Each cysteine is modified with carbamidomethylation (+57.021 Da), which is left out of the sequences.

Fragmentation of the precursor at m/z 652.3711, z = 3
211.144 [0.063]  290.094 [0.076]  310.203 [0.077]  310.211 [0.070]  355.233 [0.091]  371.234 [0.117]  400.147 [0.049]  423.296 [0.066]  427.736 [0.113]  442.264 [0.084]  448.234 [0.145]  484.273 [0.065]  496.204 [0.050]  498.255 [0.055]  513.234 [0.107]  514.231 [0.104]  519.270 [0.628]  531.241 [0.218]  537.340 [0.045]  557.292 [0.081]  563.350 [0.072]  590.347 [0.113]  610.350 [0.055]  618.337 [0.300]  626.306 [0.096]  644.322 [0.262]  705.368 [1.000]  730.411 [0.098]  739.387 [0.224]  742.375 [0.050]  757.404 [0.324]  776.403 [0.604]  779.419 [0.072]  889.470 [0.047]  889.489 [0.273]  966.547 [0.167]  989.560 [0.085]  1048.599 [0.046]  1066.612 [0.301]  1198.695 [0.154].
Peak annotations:
* 211.144 = int(IP)
* 310.211 = int(PLV)
* 355.233 = b3
* 423.296 = int(IPLV)
* 442.264 = b4
* 448.234 = y3
* 519.270 = y4
* 557.292 = b5
* 618.337 = y5
* 626.306 = b6-18
* 644.322 = b6
* 705.368 = y6
* 757.404 = b7
* 776.403 = y7
* 889.489 = y8
* 1048.599 = b10-18
* 1066.612 = b10
* 1198.695 = y11
Peptide call: LIQSDSIPLVLASVACIR - 99%
PTMs: only the fixed ones
Elemental formula: C86H151N23O26S
Explained intensity: 69%
Bond coverage: 11 of 17
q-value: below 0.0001
Source protein: Vacuolar protein 8 (VAC8, P39968)
Position in protein: 300-317
Taxon: Saccharomyces cerevisiae
Neutral mass: 1954.091 Da

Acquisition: Taxon: Saccharomyces cerevisiae. Recorded for this sample: strain: BY4741; material: isolated vacuoles; genotype: vps35 deletion; time: stationary phase. Protease used: trypsin. Data acquired on timsTOF Pro.